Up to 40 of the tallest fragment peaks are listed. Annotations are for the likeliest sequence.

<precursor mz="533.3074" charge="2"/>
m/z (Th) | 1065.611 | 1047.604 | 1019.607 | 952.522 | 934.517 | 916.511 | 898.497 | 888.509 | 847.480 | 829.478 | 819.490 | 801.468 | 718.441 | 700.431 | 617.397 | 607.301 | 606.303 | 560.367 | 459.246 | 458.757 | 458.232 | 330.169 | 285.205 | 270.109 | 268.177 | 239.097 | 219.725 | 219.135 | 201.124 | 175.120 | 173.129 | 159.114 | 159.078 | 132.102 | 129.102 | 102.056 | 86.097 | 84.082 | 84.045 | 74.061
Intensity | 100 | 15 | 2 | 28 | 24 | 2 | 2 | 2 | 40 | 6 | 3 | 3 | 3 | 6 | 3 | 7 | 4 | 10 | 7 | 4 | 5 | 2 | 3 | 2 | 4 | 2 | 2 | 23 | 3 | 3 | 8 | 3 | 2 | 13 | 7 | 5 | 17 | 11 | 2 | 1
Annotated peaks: [(1065.61, "precursor"), (847.48, "b7"), (934.52, "b8"), (219.14, "y2"), (86.10, "imm(L/I)"), (132.10, "y1"), (84.08, "imm(K-NH3)"), (560.37, "b4"), (459.25, "b8-NH3^2+"), (829.48, "b7-H2O"), (700.43, "b6-H2O"), (102.06, "imm(E)"), (458.76, "b8-H2O^2+"), (268.18, "b2-NH3"), (285.21, "b2"), (718.44, "b6"), (201.12, "y2-H2O"), (617.40, "b5"), (819.49, "a7"), (916.51, "b8-H2O"), (84.05, "imm(E-H2O)"), (330.17, "y3-H2O"), (159.08, "GT internal"), (74.06, "imm(T)")]
Best match: KRFKGTESI
Confidence: high
Share of listed intensity explained: 76%; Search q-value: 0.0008; From protein: Peptidyl-prolyl cis-trans isomerase FKBP3 (FKBP3, Q00688); Protein positions: 70-78; Measured neutral mass: 1064.600 Da; Residues whose order the peaks leave open: K1-R2, F3-K4

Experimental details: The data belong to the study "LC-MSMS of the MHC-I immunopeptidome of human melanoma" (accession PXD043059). The sample originates from Homo sapiens. The sample: extract: MHC class I immunoprecipitated peptides. Enzyme field: none; sample not digested. Data were collected on orbitrap.